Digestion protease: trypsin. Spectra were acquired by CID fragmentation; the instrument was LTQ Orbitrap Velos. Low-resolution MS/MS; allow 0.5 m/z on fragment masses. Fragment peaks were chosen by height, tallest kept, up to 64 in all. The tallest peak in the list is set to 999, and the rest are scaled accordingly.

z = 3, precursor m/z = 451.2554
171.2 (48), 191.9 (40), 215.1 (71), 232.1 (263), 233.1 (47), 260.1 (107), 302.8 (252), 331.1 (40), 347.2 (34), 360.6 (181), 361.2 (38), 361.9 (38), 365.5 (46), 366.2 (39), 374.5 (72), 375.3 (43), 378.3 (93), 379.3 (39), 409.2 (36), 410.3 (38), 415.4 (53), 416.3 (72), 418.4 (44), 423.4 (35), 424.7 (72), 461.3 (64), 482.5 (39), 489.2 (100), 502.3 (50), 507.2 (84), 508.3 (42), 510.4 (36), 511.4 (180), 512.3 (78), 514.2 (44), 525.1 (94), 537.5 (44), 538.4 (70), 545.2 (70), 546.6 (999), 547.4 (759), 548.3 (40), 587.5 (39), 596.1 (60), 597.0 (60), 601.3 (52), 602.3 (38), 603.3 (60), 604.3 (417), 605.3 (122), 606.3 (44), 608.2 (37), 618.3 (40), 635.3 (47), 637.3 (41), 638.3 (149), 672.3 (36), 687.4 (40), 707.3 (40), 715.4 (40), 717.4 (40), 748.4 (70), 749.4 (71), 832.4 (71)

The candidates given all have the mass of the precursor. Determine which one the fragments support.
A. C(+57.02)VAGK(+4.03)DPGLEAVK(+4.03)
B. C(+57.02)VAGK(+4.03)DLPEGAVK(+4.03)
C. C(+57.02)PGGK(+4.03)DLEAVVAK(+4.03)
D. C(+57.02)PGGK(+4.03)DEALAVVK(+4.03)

Best fit: B
The matched b and y ions number 12 for A, 18 for B, 5 for C and 10 for D.

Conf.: 99%
What each peak is: 232.1 -> a2 or y2-H2O; 260.1 -> b2; 302.8 -> y6^2+; 331.1 -> b3; 378.3 -> y4; 489.2 -> y5-H2O; 507.2 -> y5; 511.4 -> y10^2+; 546.6 -> y11^2+; 604.3 -> y6; 605.3 -> y6 M+1; 635.3 -> b6; 717.4 -> y7; 748.4 -> b7; 832.4 -> y8